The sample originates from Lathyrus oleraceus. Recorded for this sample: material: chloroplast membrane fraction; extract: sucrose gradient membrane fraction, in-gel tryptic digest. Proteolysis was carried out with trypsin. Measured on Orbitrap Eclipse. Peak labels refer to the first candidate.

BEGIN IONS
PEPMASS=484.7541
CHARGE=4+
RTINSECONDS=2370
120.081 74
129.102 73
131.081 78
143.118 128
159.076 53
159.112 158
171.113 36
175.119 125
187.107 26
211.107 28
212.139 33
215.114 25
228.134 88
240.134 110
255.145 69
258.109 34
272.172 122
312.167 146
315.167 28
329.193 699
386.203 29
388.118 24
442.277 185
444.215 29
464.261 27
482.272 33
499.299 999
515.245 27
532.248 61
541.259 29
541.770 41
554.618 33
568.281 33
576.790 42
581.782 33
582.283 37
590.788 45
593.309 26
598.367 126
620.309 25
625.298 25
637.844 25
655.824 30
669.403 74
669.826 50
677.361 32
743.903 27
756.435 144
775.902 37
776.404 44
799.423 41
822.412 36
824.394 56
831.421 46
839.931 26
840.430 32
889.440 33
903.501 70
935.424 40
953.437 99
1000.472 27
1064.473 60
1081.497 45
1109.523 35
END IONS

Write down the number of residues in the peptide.
18 residues in total.

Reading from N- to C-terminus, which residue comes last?
Arginine, written R.

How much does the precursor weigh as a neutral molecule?
First m/z − 1.00728, then × 4: 1934.987 Da.

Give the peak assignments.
[(175.119, "y1 +R"), (272.172, "y2 +P"), (329.193, "y3 +G"), (442.277, "y4 +L"), (499.299, "y5 +G"), (598.367, "y6 +V"), (669.403, "y7 +A"), (756.435, "y8 +S"), (903.501, "y9 +F"), (775.902, "y14^2+"), (839.931, "y15^2+ +Q"), (593.309, "y16^3+ +V"), (159.076, "b2 +AS"), (386.203, "b4 +VQ"), (515.245, "b5 +E"), (590.788, "b10^2+"), (669.826, "b12^2+ +SA"), (255.145, "y2-17"), (312.167, "y3-17"), (482.272, "y5-17"), (743.903, "y14-64^2+"), (831.421, "y15-17^2+"), (240.134, "b3-18"), (581.782, "b10-18^2+"), (625.298, "b11-18^2+"), (131.081, "a2"), (143.118, "internal AV-28"), (159.112, "internal SV-28"), (171.113, "internal AV"), (187.107, "internal SV"), (228.134, "internal VQ"), (258.109, "internal QE"), (315.167, "internal SVQ"), (120.081, "F immonium"), (582.283, "b10-18^2+ isotope"), (776.404, "y14^2+ isotope"), (840.430, "y15^2+ isotope")]

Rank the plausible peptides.
ASVQEM[+15.9949]KDKFSAVGLGPR 99%

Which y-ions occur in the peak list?
y1, y2, y3, y4, y5, y6, y7, y8, y9, y14, y15 and y16.

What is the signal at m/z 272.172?
It is y2 at m/z 272.172: the last 2 residues (PR), charge 1+.

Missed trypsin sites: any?
2 missed, following K7 and K9.

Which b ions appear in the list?
b2, b4, b5, b10 and b12.